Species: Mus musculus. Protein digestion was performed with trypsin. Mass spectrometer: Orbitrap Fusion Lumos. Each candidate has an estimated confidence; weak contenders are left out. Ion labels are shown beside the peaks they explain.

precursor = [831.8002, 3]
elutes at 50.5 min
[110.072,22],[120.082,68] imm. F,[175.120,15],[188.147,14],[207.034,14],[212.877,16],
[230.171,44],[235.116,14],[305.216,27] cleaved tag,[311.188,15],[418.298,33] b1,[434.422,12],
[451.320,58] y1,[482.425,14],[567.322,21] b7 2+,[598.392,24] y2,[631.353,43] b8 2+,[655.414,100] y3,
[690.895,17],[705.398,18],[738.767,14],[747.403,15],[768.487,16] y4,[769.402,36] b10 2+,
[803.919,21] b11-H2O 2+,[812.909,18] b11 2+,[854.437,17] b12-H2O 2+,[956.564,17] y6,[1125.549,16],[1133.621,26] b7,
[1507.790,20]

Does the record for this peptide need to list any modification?
Reportable modification: yes; a TMTpro tag on the N-terminus and a TMTpro tag on K16.

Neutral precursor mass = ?
The m/z less the proton mass (1.00728), all multiplied by 3, is 2492.379 Da.

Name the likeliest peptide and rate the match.
- (tmtpro)-IRPGEFEQFESTIGFK(tmtpro) (confidence 99%)

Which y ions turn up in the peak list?
y1, y2, y3, y4 and y6.